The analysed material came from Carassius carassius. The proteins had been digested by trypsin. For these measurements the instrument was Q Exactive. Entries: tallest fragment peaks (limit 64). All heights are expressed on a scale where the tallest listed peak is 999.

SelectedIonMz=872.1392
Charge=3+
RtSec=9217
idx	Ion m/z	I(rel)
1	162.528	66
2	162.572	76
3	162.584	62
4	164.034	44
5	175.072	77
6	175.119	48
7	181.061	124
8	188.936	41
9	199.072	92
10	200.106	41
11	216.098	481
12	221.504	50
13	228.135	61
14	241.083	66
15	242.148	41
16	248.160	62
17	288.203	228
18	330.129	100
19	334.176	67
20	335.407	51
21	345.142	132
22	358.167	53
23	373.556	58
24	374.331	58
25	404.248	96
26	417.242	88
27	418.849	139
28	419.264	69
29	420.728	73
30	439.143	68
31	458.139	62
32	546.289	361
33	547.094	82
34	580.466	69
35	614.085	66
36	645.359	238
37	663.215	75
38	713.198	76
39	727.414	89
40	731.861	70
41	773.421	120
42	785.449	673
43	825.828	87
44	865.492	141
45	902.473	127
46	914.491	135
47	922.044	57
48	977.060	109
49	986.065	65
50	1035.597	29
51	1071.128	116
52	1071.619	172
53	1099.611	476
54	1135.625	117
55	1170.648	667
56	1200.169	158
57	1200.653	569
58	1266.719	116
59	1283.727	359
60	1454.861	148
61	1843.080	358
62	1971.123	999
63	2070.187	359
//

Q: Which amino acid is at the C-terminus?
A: That is lysine (K).

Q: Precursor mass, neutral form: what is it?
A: 2613.396 Da, i.e. (m/z − 1.00728) × 3.

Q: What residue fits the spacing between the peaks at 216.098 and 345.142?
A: The gap comes to 129.044. The residue that fits is glutamate (E), residue mass 129.043.

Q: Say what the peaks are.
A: 248.160 -> y(2), 404.248 -> y(4), 785.449 -> y(8), 914.491 -> y(9), 1099.611 -> y(11), 1170.648 -> y(12), 1283.727 -> y(13), 727.414 -> y(15)^2, 865.492 -> y(17)^2, 1843.080 -> y(18), 922.044 -> y(18)^2, 1971.123 -> y(19), 986.065 -> y(19)^2, 2070.187 -> y(20), 1035.597 -> y(20)^2, 1071.128 -> y(21)^2, 1135.625 -> y(22)^2, 1200.169 -> y(23)^2, 216.098 -> b(2), 345.142 -> b(3), 1266.719 -> y(13)-NH3, 977.060 -> y(19)-H2O^2, 199.072 -> b(2)-NH3, 228.135 -> int VQ, 242.148 -> int QL, 330.129 -> int EEA, 334.176 -> int LYG

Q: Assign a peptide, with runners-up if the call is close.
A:
* SQEEAVQLLYGLIAGKEPANVGVTK [0.99]

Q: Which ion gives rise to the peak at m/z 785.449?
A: m/z 785.449 = y(8); the last 8 residues (PANVGVTK), charge 1+.

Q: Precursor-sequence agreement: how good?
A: Calculated m/z 872.1411 implies an error of -2.1 ppm.

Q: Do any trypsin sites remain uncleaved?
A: The chain stayed uncut after K16, which makes 1.

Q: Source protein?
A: Tubulin polymerization-promoting protein family member 3-like (LOC113076656, A0A6P6NAC6, Carassius auratus), residues 155 to 179 (other genes whose proteins hold it: 1).